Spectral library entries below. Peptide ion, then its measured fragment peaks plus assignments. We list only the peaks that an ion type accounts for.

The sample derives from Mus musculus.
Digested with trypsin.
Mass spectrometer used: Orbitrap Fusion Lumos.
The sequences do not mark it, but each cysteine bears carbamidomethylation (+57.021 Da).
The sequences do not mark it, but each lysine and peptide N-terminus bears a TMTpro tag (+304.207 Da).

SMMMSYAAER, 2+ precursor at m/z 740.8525
<pre>
102.056[9] <immonium E>
104.053[17] <immonium M>
112.088[12] <immonium R-NH3>
136.076[55] <immonium Y>
158.093[14] <y1-NH3>
175.120[100] <y1>
287.133[9] <y2-NH3>
304.163[8] <y2>
305.215[33] <whole tag>
358.172[11] <y3-NH3>
364.248[11] <a1>
392.249[13] <b1>
429.211[10] <y4-NH3>
446.239[8] <y4>
523.289[20] <b2>
609.298[10] <y5>
654.330[32] <b3>
696.334[13] <y6>
785.363[20] <b4>
827.377[9] <y7>
854.389[24] <b5-H2O>
872.398[31] <b5>
1017.466[8] <b6-H2O>
1306.572[13] <b9>
</pre>
Estimated probability: 0.99

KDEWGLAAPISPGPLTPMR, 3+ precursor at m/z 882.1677
<pre>
155.082[10] <int(PG)>
159.093[9] <immonium W>
175.120[25] <y1>
183.150[25] <int(PI-CO)>
211.146[13] <int(PI)>
298.180[12] <int(PIS)>
305.216[25] <whole tag>
386.188[16] <y3-NH3>
403.215[28] <y3>
426.778[33] <b2 2+>
491.297[28] <b3 2+>
612.849[97] <b5 2+>
669.392[85] <b6 2+>
704.914[77] <b7 2+>
731.432[12] <b8-H2O 2+>
740.435[30] <b8 2+>
771.420[12] <y7>
851.457[26] <y8-NH3>
868.469[69] <y8>
955.500[53] <y9>
1068.585[22] <y10>
1121.640[17] <b16 2+>
1165.642[99] <y11>
1166.647[100] <y11 13C>
1224.680[17] <b5>
1236.666[45] <y12>
1307.722[32] <y13>
1477.819[16] <y15>
1478.813[22] <y15 13C>
</pre>
Estimated probability: 0.99

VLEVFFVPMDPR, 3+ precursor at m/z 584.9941
<pre>
120.081[84] <immonium F>
175.121[18] <y1>
272.173[100] <y2>
404.286[10] <b1>
646.414[56] <b3>
745.483[31] <b4>
892.553[17] <b5>
</pre>
Estimated probability: 0.99